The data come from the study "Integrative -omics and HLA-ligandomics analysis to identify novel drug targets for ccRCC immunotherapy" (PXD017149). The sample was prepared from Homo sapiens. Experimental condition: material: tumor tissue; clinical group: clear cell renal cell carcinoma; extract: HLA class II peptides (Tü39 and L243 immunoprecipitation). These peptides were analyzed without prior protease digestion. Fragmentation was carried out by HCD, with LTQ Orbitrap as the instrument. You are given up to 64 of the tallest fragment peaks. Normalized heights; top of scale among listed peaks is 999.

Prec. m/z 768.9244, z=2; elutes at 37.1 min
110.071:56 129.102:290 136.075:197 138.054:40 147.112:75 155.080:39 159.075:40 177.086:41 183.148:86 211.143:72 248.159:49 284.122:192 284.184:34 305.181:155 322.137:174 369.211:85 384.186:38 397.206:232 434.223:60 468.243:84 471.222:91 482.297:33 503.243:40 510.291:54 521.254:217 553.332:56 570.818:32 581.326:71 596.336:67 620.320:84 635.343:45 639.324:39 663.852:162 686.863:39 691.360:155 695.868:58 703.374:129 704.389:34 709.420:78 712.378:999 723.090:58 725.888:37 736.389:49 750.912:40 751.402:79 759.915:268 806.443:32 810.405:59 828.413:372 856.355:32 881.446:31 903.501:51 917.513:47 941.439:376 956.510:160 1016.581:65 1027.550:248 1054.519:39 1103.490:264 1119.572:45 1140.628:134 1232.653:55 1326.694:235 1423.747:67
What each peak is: 147.112 y1 +K, 248.159 y2 +T, 305.181 y3 +G, 434.223 y4 +E, 521.254 y5 +S, 620.320 y6 +V, 691.360 y7 +A, 828.413 y8 +H, 956.510 y9 +K, 1027.550 y10 +A, 1140.628 y11 +L, 570.818 y11^2+, 635.343 y12^2+ +E, 1326.694 y13 +G, 663.852 y13^2+, 1423.747 y14 +P, 712.378 y14^2+, 211.143 b2 +LP, 397.206 b4 +GE, 510.291 b5 +L, 581.326 b6 +A, 709.420 b7 +K, 917.513 b9 +HA, 1016.581 b10 +V, 1232.653 b12 +SE, 695.868 b14^2+ +GT, 129.102 y1-H2O, 503.243 y5-H2O, 810.405 y8-H2O, 703.374 y14-H2O^2+, 686.863 b14-H2O^2+, 183.148 a2, 369.211 a4, 482.297 a5, 553.332 a6, 759.915 prec-H2O^2+, 155.080 internal-PG, 159.075 internal-GT, 284.122 internal-PGE, 468.243 internal-PGELA, 596.336 internal-PGELAK, 110.071 immonium H
Putative peptide: LPGELAKHAVSEGTK, 0.99
Share of listed intensity explained: 75% | Cleavages seen: 14 of 14 | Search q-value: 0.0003 | Neutral mass: 1535.834 Da | Order not shown by the fragments: none